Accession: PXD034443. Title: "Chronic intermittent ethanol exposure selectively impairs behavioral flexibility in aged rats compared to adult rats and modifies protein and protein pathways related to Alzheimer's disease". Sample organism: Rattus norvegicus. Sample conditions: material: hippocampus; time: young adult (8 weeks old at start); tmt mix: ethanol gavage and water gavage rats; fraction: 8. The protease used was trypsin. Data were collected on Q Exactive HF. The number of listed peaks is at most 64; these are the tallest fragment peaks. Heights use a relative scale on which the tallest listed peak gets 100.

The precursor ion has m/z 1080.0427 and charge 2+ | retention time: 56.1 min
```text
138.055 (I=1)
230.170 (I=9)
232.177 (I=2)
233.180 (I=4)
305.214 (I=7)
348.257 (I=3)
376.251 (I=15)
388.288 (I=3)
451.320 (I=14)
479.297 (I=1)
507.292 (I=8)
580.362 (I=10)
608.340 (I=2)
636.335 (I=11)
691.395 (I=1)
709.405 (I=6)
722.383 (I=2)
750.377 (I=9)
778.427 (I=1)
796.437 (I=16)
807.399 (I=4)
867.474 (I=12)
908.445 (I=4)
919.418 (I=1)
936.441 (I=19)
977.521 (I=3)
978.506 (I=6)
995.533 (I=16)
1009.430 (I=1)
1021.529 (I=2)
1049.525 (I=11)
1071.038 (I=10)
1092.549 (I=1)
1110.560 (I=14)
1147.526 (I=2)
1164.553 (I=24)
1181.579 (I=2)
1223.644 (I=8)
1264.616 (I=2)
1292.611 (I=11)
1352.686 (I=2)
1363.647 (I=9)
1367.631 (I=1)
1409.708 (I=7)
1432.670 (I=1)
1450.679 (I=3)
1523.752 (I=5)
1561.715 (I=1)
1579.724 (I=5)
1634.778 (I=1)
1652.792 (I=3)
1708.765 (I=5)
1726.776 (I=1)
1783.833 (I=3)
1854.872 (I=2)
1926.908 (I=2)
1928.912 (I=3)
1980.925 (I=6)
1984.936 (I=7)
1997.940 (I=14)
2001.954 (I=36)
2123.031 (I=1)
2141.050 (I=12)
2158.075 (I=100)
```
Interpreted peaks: y1 +K(+304.21) 451.320 | y2 +E 580.362 | y3 +E 709.405 | y4 +S 796.437 | y5 +A 867.474 | y6 +Q 995.533 | y7 +D 1110.560 | y8 +I 1223.644 | y9 +E 1352.686 | y10 +G 1409.708 | y11 +N 1523.752 | y12 +E 1652.792 | y13 +M 1783.833 | b1 +(+304.21)-A 376.251 | b2 +M 507.292 | b3 +E 636.335 | b4 +N 750.377 | b5 +G 807.399 | b6 +E 936.441 | b7 +I 1049.525 | b8 +D 1164.553 | b9 +Q 1292.611 | b10 +A 1363.647 | b11 +S 1450.679 | b12 +E 1579.724 | b13 +E 1708.765 | y3-18 691.395 | y4-18 778.427 | y6-18 977.521 | y6-17 978.506 | y7-18 1092.549 | y12-18 1634.778 | b6-17 919.418 | b8-17 1147.526 | b11-18 1432.670 | b12-18 1561.715 | a1 348.257 | a2 479.297 | a3 608.340 | a4 722.383 | a6 908.445 | a7 1021.529 | a9 1264.616 | p-18^2 1071.038 | whole tag 305.214
Hits:
* (+304.21)-AMENGEIDQASEEK(+304.21) 0.99
Mods: a TMTpro tag on the N-terminus and a TMTpro tag on K14
Calculated mass: 2158.0709 Da
Precursor mass error: -0.0 ppm
Share of listed intensity explained: 59%
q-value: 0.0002
Order taken from the database: none